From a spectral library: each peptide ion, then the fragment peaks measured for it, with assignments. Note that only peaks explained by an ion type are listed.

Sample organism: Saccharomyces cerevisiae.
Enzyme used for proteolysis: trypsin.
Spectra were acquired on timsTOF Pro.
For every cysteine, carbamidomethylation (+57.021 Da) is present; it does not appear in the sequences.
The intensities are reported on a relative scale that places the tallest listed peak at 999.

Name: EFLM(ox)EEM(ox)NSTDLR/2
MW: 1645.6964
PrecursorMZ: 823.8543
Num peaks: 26
249.124 17 a2
288.202 98 y2
372.189 28 b3-18
390.204 63 b3
403.230 62 y3
406.128 27 M(ox)EE internal
504.276 31 y4
519.233 59 b4-18
537.240 96 b4
591.306 82 y5
648.269 37 b5-18
666.275 66 b5
685.795 86 y11(2+)
686.302 113 y11(2+) 13C
688.318 25 y6-17
705.351 60 y6
777.312 31 b6-18
788.386 36 y7-64
791.853 89 precursor-64(2+)
795.325 21 b6
852.389 71 y7
981.425 64 y8
1110.473 51 y9
1239.505 38 y10-18
1257.503 134 y10
1646.700 999 precursor
Estimated confidence: confident, 99%

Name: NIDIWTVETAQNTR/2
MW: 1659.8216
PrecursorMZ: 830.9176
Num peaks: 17
200.138 97 a2
228.133 142 b2
343.159 484 b3
428.250 119 a4
456.244 319 b4
518.267 130 y4
589.299 185 y5
642.322 506 b5
650.837 71 y11-18(2+)
690.354 313 y6
819.392 999 y7
918.467 408 y8
971.484 76 b8
1019.506 124 y9
1205.588 638 y10
1433.702 189 y12
1660.824 664 precursor
Estimated confidence: confident, 99%

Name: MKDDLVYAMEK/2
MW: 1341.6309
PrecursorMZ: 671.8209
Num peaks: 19
260.139 13 b2
276.151 33 y2
344.143 24 DDL internal
375.172 39 b3
443.209 14 DDLV internal
478.231 107 y4
490.196 26 b4
597.787 18 y10-17(2+)
603.278 36 b5
606.300 86 y10(2+)
641.288 91 y5
702.344 77 b6
740.361 79 y6
853.445 35 y7
936.442 38 b8
968.480 23 y8
1083.504 107 y9
1211.596 147 y10
1342.632 999 precursor
Estimated confidence: confident, 99%

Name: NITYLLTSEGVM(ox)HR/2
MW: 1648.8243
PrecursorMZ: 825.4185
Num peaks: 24
311.172 68 b3-18
329.182 70 b3
378.199 15 ITY internal
459.212 36 y3
474.235 59 b4-18
491.283 12 ITYL internal
492.245 42 b4
579.799 15 y10(2+)
587.318 31 b5-18
605.329 104 b5
615.304 62 y5
661.331 14 y11(2+)
718.410 34 b6
744.344 29 y6
793.416 57 precursor-64(2+)
819.451 14 b7
831.375 47 y7
888.479 16 b8-18
932.420 77 y8
981.514 21 y9-64
1045.511 66 y9
1158.596 55 y10
1422.702 135 y12
1649.827 999 precursor
Estimated confidence: confident, 99%